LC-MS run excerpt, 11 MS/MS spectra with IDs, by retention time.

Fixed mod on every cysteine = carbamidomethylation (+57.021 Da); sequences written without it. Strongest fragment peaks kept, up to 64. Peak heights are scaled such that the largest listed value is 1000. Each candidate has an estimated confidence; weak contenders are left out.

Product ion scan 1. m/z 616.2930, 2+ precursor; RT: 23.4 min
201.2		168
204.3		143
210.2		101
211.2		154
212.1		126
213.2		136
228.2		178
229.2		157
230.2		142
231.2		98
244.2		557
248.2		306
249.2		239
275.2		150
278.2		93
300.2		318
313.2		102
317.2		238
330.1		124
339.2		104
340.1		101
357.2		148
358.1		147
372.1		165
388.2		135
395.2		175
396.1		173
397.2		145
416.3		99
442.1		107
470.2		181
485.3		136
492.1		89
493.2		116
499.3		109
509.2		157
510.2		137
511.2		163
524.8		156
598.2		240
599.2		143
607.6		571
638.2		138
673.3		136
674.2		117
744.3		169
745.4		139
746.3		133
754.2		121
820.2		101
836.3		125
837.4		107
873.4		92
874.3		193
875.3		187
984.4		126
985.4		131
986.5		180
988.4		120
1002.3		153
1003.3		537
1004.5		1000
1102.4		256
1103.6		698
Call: YAHLEQMDPK, 90%
Mods: none; Formula: C54H82N14O17S; Precursor mass error: +0.9 ppm; Matched intensity: 14%; From protein: Uncharacterized protein YpgR (ypgR, P54169); Position in protein: 224-233; Order not shown by the fragments: Y1-A2, E5-M7, P9-K10
Assignments: y_2+ = 244.2, y_8++ = 499.3, b_3+ = 372.1, b_4+ = 485.3, b_7+ = 873.4, b_8+ = 988.4, p-H2O++ = 607.6

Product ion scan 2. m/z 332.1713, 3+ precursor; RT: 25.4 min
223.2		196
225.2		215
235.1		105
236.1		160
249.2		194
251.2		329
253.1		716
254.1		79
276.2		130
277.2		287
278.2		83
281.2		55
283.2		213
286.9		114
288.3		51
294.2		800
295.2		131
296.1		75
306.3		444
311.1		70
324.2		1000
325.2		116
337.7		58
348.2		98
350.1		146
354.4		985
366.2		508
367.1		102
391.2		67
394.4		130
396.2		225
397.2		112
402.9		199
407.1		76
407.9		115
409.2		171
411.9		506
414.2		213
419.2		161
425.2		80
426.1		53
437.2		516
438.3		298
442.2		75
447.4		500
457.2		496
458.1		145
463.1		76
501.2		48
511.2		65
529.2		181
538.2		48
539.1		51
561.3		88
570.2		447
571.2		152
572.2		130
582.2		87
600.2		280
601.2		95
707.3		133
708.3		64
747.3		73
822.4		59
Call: TADHLYFK, 99%
Mods: none; Formula: C47H67N11O13; Precursor mass error: +0.1 ppm; Matched intensity: 34%; From protein: Alkanesulfonate monooxygenase (ssuD, P40402); Position in protein: 24-31; Order not shown by the fragments: F7-K8
Assignments: y_2+ = 294.2, y_3+ = 457.2, y_4+ = 570.2, y_5+ = 707.3, y_5++ = 354.4, y_6+ = 822.4, y_6++ = 411.9, y_7++ = 447.4, b_3+ = 288.3, b_4+ = 425.2, b_5+ = 538.2, y_2-H2O+ = 276.2, b_4-H2O+ = 407.1, y_3+ M+1 = 458.1, y_4+ M+1 = 571.2, y_5+ M+1 = 708.3

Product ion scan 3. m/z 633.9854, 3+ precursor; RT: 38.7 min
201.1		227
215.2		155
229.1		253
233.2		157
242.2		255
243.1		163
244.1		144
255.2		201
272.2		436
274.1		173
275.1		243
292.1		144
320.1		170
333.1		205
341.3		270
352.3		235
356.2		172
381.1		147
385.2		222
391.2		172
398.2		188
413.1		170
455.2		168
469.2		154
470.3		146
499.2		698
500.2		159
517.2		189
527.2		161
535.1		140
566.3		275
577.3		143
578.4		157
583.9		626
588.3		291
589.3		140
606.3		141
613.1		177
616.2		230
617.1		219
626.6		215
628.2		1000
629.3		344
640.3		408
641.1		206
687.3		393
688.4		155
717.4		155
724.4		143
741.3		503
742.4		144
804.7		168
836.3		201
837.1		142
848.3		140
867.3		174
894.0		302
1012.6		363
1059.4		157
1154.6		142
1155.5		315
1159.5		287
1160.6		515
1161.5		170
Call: IDGM[Oxidation]AHVTGGGFIENIPR, 99%
Mods: oxidation on M4; Formula: C82H130N24O26S; Precursor mass error: +1.8 ppm; Matched intensity: 29%; From protein: Phosphoribosylformylglycinamidine cyclo-ligase (purM, P12043); Position in protein: 241-258; Order not shown by the fragments: G3-V7, G9-F12, I13-E14, P17-R18
Assignments: y_2+ = 272.2, y_3+ = 385.2, y_4+ = 499.2, y_6+ = 741.3, y_10+ = 1059.4, y_11+ = 1160.6, y_16++ = 836.3, y_17++ = 894.0, b_2+ = 229.1, b_12+ = 1159.5, b_10-H2O++ = 469.2, a_2+ = 201.1, y_4+ M+1 = 500.2, y_6+ M+1 = 742.4, y_11+ M+1 = 1161.5

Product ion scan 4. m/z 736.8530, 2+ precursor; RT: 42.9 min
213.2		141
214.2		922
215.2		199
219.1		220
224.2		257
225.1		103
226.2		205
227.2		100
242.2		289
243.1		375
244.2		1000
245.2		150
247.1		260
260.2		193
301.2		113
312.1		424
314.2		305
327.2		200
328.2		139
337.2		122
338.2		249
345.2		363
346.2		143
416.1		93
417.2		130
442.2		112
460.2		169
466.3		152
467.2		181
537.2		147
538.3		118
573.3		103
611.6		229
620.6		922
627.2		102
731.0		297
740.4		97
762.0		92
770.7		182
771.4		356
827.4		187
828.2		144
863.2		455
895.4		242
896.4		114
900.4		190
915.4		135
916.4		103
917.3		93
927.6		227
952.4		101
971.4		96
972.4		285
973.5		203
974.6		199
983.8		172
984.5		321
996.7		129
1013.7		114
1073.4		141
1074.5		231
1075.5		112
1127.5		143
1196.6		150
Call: DMVNLCLSLDHR, 90%
Mods: only the fixed ones; Formula: C60H101N19O20S2; Precursor mass error: +0.2 ppm; Matched intensity: 15%; From protein: Lipoamide acyltransferase component of branched-chain alpha-keto acid dehydrogenase complex (bfmBB, P37942); Position in protein: 385-396; Order not shown by the fragments: D1-M2, S8-D10, H11-R12
Assignments: y_2+ = 312.1, y_5+ = 627.2, y_6+ = 740.4, y_7+ = 900.4, y_8+ = 1013.7, y_9+ = 1127.5, b_2+ = 247.1, b_4+ = 460.2, b_5+ = 573.3, b_4-H2O+ = 442.2, b_8-H2O+ = 915.4, a_2+ = 219.1

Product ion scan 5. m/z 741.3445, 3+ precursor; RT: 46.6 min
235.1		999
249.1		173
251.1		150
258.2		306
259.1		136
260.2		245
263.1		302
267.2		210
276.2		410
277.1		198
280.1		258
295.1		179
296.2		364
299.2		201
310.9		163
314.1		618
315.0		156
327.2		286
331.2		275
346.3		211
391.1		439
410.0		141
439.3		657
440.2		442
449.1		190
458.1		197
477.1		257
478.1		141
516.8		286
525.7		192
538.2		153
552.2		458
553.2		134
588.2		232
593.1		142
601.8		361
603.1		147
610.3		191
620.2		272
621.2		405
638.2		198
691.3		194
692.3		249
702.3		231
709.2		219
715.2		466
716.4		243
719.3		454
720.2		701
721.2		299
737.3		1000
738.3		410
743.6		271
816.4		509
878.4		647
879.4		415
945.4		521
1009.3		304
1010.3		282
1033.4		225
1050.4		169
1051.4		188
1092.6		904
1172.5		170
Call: QLDHSGVPTDYMYYLYEK, 99%
Mods: none; Formula: C102H144N22O32S; Precursor mass error: +3.6 ppm; Matched intensity: 36%; From protein: Uncharacterized protein YisT (yisT, O07939); Position in protein: 147-164; Order not shown by the fragments: Q1-G6, P8-D10, E17-K18
Assignments: y_2+ = 276.2, y_3+ = 439.3, y_4+ = 552.2, y_5+ = 715.2, y_6+ = 878.4, y_7+ = 1009.3, y_8+ = 1172.5, y_11++ = 743.6, b_6+ = 638.2, b_7+ = 737.3, b_10+ = 1050.4, b_10++ = 525.7, b_4-NH3+ = 477.1, b_6-H2O+ = 620.2, b_7-H2O+ = 719.3, b_10-H2O++ = 516.8, y_4+ M+1 = 553.2, y_5+ M+1 = 716.4, b_7+ M+1 = 738.3, y_6+ M+1 = 879.4

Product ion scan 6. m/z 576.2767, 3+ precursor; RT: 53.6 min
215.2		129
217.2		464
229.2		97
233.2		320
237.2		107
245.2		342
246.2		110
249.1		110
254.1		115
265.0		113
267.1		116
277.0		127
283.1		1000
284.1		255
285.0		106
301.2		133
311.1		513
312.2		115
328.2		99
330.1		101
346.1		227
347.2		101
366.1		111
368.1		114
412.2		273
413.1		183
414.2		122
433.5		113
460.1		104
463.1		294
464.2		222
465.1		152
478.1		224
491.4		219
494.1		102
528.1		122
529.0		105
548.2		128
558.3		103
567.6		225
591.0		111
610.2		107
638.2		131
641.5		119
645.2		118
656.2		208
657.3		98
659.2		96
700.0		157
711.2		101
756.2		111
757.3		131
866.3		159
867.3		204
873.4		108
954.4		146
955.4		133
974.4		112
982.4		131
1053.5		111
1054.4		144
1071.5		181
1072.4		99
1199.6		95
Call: FYTPFPTVEHFQDV, 99%
Mods: none; Formula: C84H111N17O23; Precursor mass error: +2.5 ppm; Matched intensity: 30%; From protein: Uncharacterized protein YczJ (yczJ, O31484); Position in protein: 82-95; Order not shown by the fragments: F1-Y2, P4-F5, V8-E9, H10-Q12, D13-V14
Assignments: y_2+ = 233.2, y_5+ = 645.2, y_7+ = 873.4, y_8+ = 974.4, y_9+ = 1071.5, b_2+ = 311.1, b_3+ = 412.2, b_5+ = 656.2, y_6-NH3+ = 757.3, a_2+ = 283.1, b_10++ or y_10++ = 610.2, b_5+ M+1 = 657.3, y_9+ M+1 = 1072.4

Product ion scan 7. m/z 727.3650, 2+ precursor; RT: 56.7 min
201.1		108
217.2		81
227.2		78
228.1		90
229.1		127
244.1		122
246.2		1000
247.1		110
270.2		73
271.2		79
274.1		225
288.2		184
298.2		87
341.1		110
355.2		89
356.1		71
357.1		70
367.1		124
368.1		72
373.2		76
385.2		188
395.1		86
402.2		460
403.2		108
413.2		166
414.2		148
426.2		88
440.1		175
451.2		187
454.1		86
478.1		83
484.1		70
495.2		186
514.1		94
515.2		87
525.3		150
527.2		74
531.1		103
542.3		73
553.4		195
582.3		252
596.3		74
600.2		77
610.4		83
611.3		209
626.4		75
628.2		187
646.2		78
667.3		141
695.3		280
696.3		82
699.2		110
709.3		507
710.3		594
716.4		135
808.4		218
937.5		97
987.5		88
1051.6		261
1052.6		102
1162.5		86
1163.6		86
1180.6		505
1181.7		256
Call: CIENEILMYLR, 99%
Mods: only the fixed ones; Formula: C63H104N16O19S2; Precursor mass error: +3.4 ppm; Matched intensity: 43%; From protein: RNA polymerase sigma-E factor (sigE, P06222); Position in protein: 117-127; Order not shown by the fragments: C1-I2, L10-R11
Assignments: y_2+ = 288.2, y_3+ = 451.2, y_4+ = 582.3, y_5+ = 695.3, y_6+ = 808.4, y_7+ = 937.5, y_8+ = 1051.6, y_9+ = 1180.6, b_2+ = 274.1, b_5+ = 646.2, y_2-H2O+ = 270.2, y_2-NH3+ = 271.2, y_9-H2O+ = 1162.5, y_9-NH3+ = 1163.6, b_3-H2O+ = 385.2, b_5-H2O+ = 628.2, a_2+ = 246.2, y_5+ M+1 = 696.3, y_8+ M+1 = 1052.6, y_9+ M+1 = 1181.7

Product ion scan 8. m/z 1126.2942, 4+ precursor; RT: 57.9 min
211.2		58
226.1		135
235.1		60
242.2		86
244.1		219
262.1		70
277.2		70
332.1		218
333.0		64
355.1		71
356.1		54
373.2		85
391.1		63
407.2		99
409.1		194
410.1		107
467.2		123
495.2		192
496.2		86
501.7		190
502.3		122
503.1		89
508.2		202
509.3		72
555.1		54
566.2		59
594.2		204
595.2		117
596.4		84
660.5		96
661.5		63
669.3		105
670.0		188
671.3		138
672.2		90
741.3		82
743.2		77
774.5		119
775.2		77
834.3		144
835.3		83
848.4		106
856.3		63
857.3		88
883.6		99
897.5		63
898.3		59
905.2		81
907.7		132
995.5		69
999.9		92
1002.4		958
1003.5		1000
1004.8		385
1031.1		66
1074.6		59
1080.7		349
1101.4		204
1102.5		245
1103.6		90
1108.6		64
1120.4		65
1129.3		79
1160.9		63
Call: IKETAAEHDITQPIFVDSDHALTDAFENEYVPAYYVFDK, 90%
Mods: none; Formula: C206H297N47O67; Precursor mass error: +4.4 ppm; Matched intensity: 35%; From protein: Thiol-disulfide oxidoreductase YkuV (ykuV, O31699); Position in protein: 81-119; Order not shown by the fragments: I1-K2, E3-E7, H8-D9, T11-Q12, P13-I14, F15-V16, D17-Y30, P32-A33, D38-K39
Assignments: y_2+ = 262.1, y_3+ = 409.1, y_4+ = 508.2, y_5+ = 671.3, y_6+ = 834.3, y_8+ = 1002.4, y_8++ = 501.7, y_9+ = 1101.4, b_2+ = 242.2, b_7+ = 743.2, b_9+ = 995.5, b_10+ = 1108.6, b_12++ = 669.3, b_14++ = 774.5, b_16++ = 897.5, y_2-H2O+ = 244.1, y_3-H2O+ = 391.1, y_4+ M+1 = 509.3, y_6+ M+1 = 835.3

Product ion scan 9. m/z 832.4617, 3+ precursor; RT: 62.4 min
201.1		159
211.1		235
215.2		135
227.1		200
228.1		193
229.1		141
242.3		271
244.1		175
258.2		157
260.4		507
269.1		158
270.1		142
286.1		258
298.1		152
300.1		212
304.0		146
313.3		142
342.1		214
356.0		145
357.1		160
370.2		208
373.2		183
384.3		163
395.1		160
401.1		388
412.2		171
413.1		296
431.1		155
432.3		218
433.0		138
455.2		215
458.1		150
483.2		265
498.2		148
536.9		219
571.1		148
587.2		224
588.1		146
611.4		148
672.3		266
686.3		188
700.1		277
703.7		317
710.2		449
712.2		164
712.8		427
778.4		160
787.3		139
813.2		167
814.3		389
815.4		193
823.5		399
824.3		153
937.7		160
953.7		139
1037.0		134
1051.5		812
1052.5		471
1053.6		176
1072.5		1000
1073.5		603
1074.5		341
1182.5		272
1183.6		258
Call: ERPDLVLLDMKIPGMDGIEILK, 98%
Mods: none; Formula: C111H191N27O33S2; Precursor mass error: +3.8 ppm; Matched intensity: 43%; From protein: Sporulation initiation phosphotransferase F (spo0F, P06628); Position in protein: 46-67; Order not shown by the fragments: E1-R2, P3-D4, L8-D9, K11-I12, P13-M15, G17-E19, L21-K22
Assignments: y_2+ = 260.4, y_3+ = 373.2, y_6+ = 672.3, y_7+ = 787.3, y_10+ = 1072.5, y_10++ = 536.9, b_2+ = 286.1, b_4+ = 498.2, b_5+ = 611.4, b_6+ = 710.2, b_7+ = 823.5, b_7++ = 412.2, b_9+ = 1051.5, b_10+ = 1182.5, b_12++ = 712.8, a_2+ = 258.2, b_7+ M+1 = 824.3, b_9+ M+1 = 1052.5, y_10+ M+1 = 1073.5

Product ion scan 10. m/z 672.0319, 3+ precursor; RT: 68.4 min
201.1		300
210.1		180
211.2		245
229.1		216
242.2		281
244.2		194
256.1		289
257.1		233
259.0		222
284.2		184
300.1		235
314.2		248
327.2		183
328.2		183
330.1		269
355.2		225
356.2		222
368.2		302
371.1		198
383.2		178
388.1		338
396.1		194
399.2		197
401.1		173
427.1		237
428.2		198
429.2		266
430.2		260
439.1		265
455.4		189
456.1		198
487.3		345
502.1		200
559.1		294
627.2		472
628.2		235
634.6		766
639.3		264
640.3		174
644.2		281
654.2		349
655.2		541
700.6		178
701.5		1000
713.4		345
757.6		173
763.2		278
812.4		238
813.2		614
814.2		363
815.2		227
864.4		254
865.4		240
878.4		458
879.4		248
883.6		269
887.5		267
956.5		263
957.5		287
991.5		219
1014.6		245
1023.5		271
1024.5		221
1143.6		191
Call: RLEIDWPLLDEFVAAAR, 99%
Mods: none; Formula: C93H144N24O26; Precursor mass error: +2.7 ppm; Matched intensity: 27%; From protein: Endoribonuclease YloC (yloC, O34441); Position in protein: 77-93; Order not shown by the fragments: R1-E3, I4-D5, P7-L8, D10-F12, A14-R17
Assignments: y_4+ = 388.1, y_5+ = 487.3, y_5++ = 244.2, y_8+ = 878.4, y_9+ = 991.5, b_3+ = 399.2, b_5+ = 627.2, b_5++ = 314.2, b_6+ = 813.2, b_8+ = 1023.5, a_2+ = 242.2, y_4-NH3+ or a_3+ = 371.1, b_5+ M+1 = 628.2, b_6+ M+1 = 814.2, y_8+ M+1 = 879.4, b_8+ M+1 = 1024.5

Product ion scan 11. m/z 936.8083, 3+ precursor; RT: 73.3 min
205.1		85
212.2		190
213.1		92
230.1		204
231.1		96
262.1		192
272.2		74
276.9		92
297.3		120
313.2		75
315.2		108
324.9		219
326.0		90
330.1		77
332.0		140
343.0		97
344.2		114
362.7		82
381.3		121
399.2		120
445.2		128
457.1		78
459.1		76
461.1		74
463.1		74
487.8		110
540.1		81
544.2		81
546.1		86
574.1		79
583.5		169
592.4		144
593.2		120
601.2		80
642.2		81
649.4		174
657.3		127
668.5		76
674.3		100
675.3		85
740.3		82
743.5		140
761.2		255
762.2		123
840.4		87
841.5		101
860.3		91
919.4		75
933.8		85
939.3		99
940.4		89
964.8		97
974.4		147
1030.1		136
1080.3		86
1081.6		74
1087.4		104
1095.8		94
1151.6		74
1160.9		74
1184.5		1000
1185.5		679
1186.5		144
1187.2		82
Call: AASLFETMTEVTMVLPLNVSGAFHSR, 99%
Mods: none; Formula: C124H198N32O38S2; Precursor mass error: +1.6 ppm; Matched intensity: 46%; From protein: Polyketide biosynthesis malonyl CoA-acyl carrier protein transacylase PksC (pksC, O34825); Position in protein: 170-195; Order not shown by the fragments: A1-S3, F5-E6, T7-V14, G21-A22, S25-R26
Assignments: y_2+ = 262.1, y_3+ = 399.2, y_4+ = 546.1, y_6+ = 674.3, y_7+ = 761.2, y_8+ = 860.3, y_9+ = 974.4, y_9++ = 487.8, y_10+ = 1087.4, y_11+ = 1184.5, y_12++ = 649.4, y_20++ = 1095.8, b_3+ = 230.1, b_4+ = 343.0, y_6-NH3+ = 657.3, b_6-H2O+ = 601.2, a_4+ = 315.2, y_7+ M+1 = 762.2, y_11+ M+1 = 1185.5

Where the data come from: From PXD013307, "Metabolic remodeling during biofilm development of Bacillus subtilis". The sample was taken from Bacillus subtilis subsp. subtilis NCIB 3610 = ATCC 6051 = DSM 10. Experimental condition: strain: NCIB 3610; material: pellicle biofilm cells; time: 32 h. Digestion protease: trypsin. Method used for fragmentation: HCD. Fragment masses are of low resolution, good to about 0.5 m/z.